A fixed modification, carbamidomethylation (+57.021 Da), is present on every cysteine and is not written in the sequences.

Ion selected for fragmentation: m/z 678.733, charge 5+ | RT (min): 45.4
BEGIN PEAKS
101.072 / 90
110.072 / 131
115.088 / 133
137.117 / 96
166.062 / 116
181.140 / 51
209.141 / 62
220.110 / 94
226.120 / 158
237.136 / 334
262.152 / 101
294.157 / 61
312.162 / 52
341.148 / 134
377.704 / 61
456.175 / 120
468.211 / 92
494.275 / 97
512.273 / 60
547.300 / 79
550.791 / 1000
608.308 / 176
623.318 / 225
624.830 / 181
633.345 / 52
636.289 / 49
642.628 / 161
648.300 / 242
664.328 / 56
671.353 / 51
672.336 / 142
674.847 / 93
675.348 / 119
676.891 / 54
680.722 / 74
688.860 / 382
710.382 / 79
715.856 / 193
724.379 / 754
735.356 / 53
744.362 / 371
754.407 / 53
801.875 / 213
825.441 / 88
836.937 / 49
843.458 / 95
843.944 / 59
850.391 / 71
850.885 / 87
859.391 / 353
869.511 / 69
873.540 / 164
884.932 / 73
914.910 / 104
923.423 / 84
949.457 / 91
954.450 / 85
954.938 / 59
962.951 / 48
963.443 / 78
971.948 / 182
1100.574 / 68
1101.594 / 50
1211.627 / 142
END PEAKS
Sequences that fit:
1. VHGSLEPFRPQQAPQDDGSQDPEVLDRESR (very strong)
Monoisotopic mass: 3388.6032 Da
Cleavages seen: 18 of 29
Protein: PWWP domain-containing protein 2B (PWWP2B, Q6NUJ5)
Precursor neutral mass: 3388.629 Da
Assignments: immonium Q 101.072 | immonium H 110.072 | a(2) 209.141 | internal-PQ 226.120 | b(2) 237.136 | y(2) 262.152 | b(3) 294.157 | b(6)(2+) 312.162 | internal-PQD 341.148 | internal-PQDD 456.175 | b(5) 494.275 | b(9)(2+) 512.273 | y(4) 547.300 | y(9)(2+) 550.791 | y(10)(2+) 608.308 | b(6) 623.318 | b(11)(2+) 624.830 | y(17)(3+) 648.300 | y(11)(2+) 672.336 | b(12)(2+) 688.860 | internal-PEVLDR 710.382 | y(12)(2+) 715.856 | b(13)(2+) 724.379 | y(13)-H2O(2+) 735.356 | y(13)(2+) 744.362 | internal-PFRPQQ 754.407 | y(14)(2+) 801.875 | b(15)(2+) 836.937 | y(15)-H2O(2+) 850.391 | y(15)(2+) 859.391 | y(16)-NH3(2+) 914.910 | y(16)(2+) 923.423 | y(17)(2+) 971.948 | y(9) 1100.574

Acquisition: Organism: Homo sapiens. The protein sample was treated with trypsin for digestion. The fragmentation method was HCD.